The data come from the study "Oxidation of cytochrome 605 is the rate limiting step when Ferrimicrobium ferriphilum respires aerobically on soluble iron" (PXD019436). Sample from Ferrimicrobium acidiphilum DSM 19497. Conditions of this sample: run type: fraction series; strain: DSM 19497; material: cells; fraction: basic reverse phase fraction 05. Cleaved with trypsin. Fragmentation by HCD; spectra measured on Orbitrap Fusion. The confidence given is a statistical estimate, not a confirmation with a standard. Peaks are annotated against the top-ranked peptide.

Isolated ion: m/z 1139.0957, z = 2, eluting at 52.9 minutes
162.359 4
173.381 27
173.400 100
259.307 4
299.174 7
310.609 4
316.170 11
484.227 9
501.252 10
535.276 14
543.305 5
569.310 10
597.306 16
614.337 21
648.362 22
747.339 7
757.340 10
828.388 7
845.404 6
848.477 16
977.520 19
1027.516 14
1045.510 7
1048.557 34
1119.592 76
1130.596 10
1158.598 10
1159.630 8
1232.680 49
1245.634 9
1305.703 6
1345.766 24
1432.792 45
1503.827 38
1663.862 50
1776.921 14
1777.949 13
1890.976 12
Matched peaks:
m/z 535.276: y5
m/z 648.362: y6
m/z 848.477: y8
m/z 977.520: y9
m/z 1048.557: y10
m/z 1119.592: y11
m/z 1232.680: y12
m/z 1345.766: y13
m/z 1432.792: y14
m/z 1503.827: y15
m/z 1663.862: y16
m/z 1776.921: y17
m/z 1890.976: y18
m/z 316.170: b3
m/z 501.252: b5
m/z 614.337: b6
m/z 845.404: b8
m/z 1045.510: b10
m/z 1158.598: b11
m/z 484.227: b5-NH3
m/z 597.306: b6-NH3
m/z 757.340: b7-NH3
m/z 828.388: b8-NH3
m/z 1027.516: b10-H2O
m/z 1130.596: precursor-NH3 2+
m/z 299.174: internal LAN
Best candidate: AMLANLC(cam)ASLIAAESILTTDAK [secure, 99%]
Calculated mass: 2276.1756 Da | Mass error: +0.5 ppm | Share of listed intensity explained: 74% | Backbone bonds with an ion: 14 of 21 | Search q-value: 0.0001 | Protein match: Large ribosomal subunit protein bL17 (rplQ, A0A0D8FXQ4) | Residues: 21-42 | Measured neutral mass: 2276.177 Da